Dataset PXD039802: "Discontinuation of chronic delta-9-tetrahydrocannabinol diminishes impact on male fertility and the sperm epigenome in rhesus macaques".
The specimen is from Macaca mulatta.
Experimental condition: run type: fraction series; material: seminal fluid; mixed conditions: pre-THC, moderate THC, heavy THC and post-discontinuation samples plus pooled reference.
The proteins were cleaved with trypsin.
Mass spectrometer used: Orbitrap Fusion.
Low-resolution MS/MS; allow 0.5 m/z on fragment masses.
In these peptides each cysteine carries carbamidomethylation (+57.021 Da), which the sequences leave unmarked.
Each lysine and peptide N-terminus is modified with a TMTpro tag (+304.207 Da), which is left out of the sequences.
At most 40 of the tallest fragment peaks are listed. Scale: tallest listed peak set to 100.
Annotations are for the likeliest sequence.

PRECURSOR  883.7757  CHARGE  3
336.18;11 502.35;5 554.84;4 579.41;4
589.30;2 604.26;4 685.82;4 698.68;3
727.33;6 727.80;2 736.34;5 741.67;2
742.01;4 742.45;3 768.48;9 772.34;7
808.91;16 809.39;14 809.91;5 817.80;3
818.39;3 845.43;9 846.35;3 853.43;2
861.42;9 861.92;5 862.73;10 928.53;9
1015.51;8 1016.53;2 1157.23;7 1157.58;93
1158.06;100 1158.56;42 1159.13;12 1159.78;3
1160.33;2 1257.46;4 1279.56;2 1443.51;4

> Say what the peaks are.
336.18 [y_3] | 768.48 [y_4] | 928.53 [y_5] | 1015.51 [y_6] | 1279.56 [y_8] | 845.43 [b_4] | 1257.46 [b_8] | 685.82 [b_9++] | 736.34 [b_10++] | 861.42 [b_12++] | 1158.06 [b_14++] | 727.33 [b_10-H2O++] | 808.91 [b_11-H2O++] | 846.35 [b_4 13C] | 1016.53 [y_6 13C]

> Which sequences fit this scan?
TFYEPGEEITYSCKPGY
Chance of being right: 99%